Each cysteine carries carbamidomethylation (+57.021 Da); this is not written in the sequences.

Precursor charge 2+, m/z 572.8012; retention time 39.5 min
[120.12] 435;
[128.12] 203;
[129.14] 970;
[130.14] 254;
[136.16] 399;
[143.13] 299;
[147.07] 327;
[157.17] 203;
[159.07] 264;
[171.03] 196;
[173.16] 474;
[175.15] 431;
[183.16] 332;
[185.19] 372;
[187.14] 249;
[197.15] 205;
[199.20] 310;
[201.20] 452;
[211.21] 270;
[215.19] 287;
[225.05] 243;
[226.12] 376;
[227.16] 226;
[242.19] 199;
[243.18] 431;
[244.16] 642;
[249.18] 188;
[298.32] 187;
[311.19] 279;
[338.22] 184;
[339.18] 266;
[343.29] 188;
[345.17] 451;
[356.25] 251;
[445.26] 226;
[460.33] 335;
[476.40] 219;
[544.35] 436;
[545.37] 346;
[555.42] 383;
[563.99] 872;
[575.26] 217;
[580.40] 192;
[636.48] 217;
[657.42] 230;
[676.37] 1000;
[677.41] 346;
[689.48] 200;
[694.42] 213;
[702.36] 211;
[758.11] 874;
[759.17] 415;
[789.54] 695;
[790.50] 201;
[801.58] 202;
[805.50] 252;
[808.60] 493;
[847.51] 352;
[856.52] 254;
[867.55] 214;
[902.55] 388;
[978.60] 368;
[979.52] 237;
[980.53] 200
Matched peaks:
ion	m/z
y1 +R	175.15
y3 +LG	345.17
y4 +D	460.33
y5 +D	575.26
y6 +T	676.37
y7 +L	789.54
y8 +L	902.55
b2 +QN	243.18
b3 +L	356.25
y1-H2O	157.17
b2-NH3	226.12
b3-H2O	338.22
b3-NH3	339.18
a6	657.42
a2 or y2-NH3	215.19
p-H2O^2+	563.99
y6 isotope	677.41
y7 isotope	790.50
Candidate: QNLLTDDLGR
Probability correct: 0.99
Elemental formula: C47H81N15O18
Monoisotopic mass: 1143.5884 Da
Precursor error: -0.5 ppm
Share of listed intensity explained: 33%
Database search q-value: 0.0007
Neutral mass: 1143.588 Da

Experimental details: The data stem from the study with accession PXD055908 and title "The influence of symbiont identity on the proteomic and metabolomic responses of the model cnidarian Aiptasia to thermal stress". Sample organism: Exaiptasia diaphana. Sample details: material: host tissue fraction (symbionts removed). The protease used was trypsin. MS2 spectra: HCD, acquired on Orbitrap Fusion Lumos. Fragment masses are of low resolution, good to about 0.5 m/z.